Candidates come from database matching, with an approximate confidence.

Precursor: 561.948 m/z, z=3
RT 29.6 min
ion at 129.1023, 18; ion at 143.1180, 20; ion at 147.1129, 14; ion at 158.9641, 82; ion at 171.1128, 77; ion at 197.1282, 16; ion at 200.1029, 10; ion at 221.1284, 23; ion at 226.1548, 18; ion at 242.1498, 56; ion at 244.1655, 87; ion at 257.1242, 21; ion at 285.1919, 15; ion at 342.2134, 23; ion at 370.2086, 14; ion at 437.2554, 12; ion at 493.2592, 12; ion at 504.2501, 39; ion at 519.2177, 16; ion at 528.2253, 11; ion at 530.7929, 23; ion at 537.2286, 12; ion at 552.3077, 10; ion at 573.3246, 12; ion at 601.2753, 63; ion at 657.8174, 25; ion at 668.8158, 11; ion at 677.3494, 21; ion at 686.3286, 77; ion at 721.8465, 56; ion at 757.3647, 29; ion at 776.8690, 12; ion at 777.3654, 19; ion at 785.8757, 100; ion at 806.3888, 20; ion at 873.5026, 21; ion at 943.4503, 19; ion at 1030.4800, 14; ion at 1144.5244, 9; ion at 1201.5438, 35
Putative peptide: IGAAGIGNSHEGSSTTPK
Probability: 99%
Modifications: none | Calculated monoisotopic mass: 1682.8224 Da | Backbone bonds with an ion: 13 of 17 | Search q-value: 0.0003 | Measured neutral mass: 1682.822 Da | Stretches of unproven order: G12-T16
What each peak is: 129.1023 (y1-H2O), 143.1180 (a2), 147.1129 (y1), 171.1128 (b2), 200.1029 (GAA internal), 226.1548 (y2-H2O), 242.1498 (b3), 244.1655 (y2), 257.1242 (GAAG internal), 342.2134 (a5), 370.2086 (b5), 504.2501 (b11²⁺), 601.2753 (y12²⁺), 657.8174 (y13²⁺), 677.3494 (y7), 686.3286 (y14²⁺), 721.8465 (y15²⁺), 757.3647 (y16²⁺), 776.8690 (y17-H2O²⁺), 777.3654 (y17-NH3²⁺), 785.8757 (y17²⁺), 806.3888 (y8), 943.4503 (y9), 1030.4800 (y10), 1144.5244 (y11), 1201.5438 (y12)

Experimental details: The protein sample was treated with trypsin for digestion. Mass spectrometer used: Q Exactive HF.